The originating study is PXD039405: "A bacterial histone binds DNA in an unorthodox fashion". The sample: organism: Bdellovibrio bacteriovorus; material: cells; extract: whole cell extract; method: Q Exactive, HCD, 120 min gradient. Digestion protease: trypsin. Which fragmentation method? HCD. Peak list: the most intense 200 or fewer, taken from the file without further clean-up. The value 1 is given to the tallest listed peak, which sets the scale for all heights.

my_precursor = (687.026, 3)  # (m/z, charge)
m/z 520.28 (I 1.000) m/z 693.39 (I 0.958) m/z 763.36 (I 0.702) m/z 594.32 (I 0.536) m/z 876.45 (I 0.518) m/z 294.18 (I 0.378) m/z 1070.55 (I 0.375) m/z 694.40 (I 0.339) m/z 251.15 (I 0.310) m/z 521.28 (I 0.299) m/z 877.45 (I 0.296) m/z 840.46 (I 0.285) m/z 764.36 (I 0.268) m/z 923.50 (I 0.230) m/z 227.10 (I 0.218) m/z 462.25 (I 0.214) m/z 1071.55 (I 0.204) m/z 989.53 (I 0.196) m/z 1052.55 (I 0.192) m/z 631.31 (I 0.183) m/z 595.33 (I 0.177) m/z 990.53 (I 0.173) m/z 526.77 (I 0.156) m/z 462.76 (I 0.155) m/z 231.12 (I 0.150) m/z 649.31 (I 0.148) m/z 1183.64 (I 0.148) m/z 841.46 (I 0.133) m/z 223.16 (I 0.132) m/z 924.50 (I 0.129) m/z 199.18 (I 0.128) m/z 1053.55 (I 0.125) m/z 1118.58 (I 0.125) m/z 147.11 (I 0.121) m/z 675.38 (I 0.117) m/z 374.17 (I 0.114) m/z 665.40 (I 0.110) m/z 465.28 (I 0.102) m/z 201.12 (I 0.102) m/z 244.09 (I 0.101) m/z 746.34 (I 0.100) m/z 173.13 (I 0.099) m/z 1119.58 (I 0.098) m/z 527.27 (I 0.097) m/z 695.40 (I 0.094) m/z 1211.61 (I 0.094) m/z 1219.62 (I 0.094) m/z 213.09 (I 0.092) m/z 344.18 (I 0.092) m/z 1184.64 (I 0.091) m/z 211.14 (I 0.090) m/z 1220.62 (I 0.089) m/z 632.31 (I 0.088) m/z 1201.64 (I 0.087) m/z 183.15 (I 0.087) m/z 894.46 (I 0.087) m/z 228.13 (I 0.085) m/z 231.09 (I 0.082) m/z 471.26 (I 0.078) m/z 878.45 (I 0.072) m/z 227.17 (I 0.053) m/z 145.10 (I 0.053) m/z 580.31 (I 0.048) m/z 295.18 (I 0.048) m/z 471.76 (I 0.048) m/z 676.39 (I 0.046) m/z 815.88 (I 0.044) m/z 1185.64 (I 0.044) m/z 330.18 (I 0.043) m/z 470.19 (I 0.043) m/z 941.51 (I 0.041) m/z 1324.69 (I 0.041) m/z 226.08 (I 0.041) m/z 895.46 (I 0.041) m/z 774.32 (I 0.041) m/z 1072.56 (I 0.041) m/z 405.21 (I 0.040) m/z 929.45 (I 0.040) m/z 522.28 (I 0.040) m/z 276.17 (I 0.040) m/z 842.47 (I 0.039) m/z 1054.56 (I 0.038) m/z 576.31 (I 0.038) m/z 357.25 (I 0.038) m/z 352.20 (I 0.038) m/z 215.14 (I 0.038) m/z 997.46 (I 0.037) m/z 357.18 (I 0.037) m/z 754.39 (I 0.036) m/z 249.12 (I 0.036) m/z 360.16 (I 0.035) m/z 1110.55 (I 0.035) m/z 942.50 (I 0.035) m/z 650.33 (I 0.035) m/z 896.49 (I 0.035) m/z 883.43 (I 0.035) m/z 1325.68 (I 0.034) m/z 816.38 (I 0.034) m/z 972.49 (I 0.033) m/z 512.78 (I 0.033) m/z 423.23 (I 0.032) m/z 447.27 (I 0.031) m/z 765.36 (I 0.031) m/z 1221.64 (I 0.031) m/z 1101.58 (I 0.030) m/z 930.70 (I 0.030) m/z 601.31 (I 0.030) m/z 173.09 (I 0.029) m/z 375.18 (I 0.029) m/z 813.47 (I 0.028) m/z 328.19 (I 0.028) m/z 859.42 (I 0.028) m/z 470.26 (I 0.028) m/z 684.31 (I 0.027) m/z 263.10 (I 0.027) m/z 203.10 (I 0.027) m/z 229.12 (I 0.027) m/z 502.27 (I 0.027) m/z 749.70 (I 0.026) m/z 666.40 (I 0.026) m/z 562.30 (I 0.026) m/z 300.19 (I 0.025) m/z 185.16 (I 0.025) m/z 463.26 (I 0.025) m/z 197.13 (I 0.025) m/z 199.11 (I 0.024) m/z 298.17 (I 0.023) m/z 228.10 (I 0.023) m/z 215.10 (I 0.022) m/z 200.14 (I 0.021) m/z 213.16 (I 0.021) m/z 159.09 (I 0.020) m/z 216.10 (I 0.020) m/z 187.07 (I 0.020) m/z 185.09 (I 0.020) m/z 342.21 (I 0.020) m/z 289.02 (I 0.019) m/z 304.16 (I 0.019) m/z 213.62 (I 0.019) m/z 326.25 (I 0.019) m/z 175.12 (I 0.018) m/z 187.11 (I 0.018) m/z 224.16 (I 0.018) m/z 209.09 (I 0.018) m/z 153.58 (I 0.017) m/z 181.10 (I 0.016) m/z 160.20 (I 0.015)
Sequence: HLTLEVFTELINEPEFK
Confidence: probable
Modifications: none
Chemical formula: C96H147N21O29
Share of listed intensity explained: 84%
Bond coverage: 15 of 16
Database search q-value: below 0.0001
Observed mass: 2058.056 Da
Fragment matches: 520.28 (y4), 693.39 (b6), 763.36 (y6), 594.32 (b5), 876.45 (y7), 294.18 (y2), 1070.55 (b9), 694.40 (b6 13C), 251.15 (b2), 521.28 (y4 13C), 877.45 (y7 13C), 840.46 (b7), 764.36 (y6 13C), 923.50 (b8-H2O), 227.10 (internal EP), 462.25 (b8-H2O(2+)), 1071.55 (b9 13C), 989.53 (y8), 1052.55 (b9-H2O), 631.31 (y5-H2O), 595.33 (b5 13C), 990.53 (y8 13C), 526.77 (b9-H2O(2+)), 462.76 (b8-H2O(2+) 13C), 649.31 (y5), 1183.64 (b10), 841.46 (b7 13C), 223.16 (a2), 924.50 (b8-H2O 13C), 199.18 (internal LI-CO), 1053.55 (b9-H2O 13C), 1118.58 (y9), 147.11 (y1), 675.38 (b6-H2O), 374.17 (internal PEF), 665.40 (a6), 465.28 (b4), 201.12 (internal EV-CO), 244.09 (internal NE), 746.34 (y6-NH3), 1119.58 (y9 13C), 527.27 (b9-H2O(2+) 13C), 695.40 (b6 13C2), 1219.62 (y10), 344.18 (internal TLE), 1184.64 (b10 13C), 1220.62 (y10 13C), 632.31 (y5-H2O 13C), 228.13 (internal IN), 471.26 (b8(2+)), 878.45 (y7 13C2), 227.17 (internal LI), 295.18 (y2 13C), 471.76 (b8(2+) 13C), 676.39 (b6-H2O 13C), 1185.64 (b10 13C2), 470.19 (internal NEPE), 941.51 (b8), 226.08 (internal NE-H2O), 1072.56 (b9 13C2), 405.21 (y3-H2O), 522.28 (y4 13C2), 276.17 (y2-H2O), 1054.56 (b9-H2O 13C2), 576.31 (b5-H2O), 352.20 (b3), 215.14 (internal LT), 357.18 (internal INE), 249.12 (internal FT), 423.23 (y3), 447.27 (b4-H2O), 765.36 (y6 13C2), 601.31 (y10-H2O(2+)), 375.18 (internal PEF 13C), 859.42 (y7-NH3), 470.26 (internal ELIN), 229.12 (internal EV), 502.27 (y4-H2O), 666.40 (a6 13C), 463.26 (b8-H2O(2+) 13C2), 197.13 (internal LT-H2O), 199.11 (internal EP-CO), 228.10 (internal EP 13C), 200.14 (internal IN-CO), 216.10 (internal NE-CO), 224.16 (a2 13C)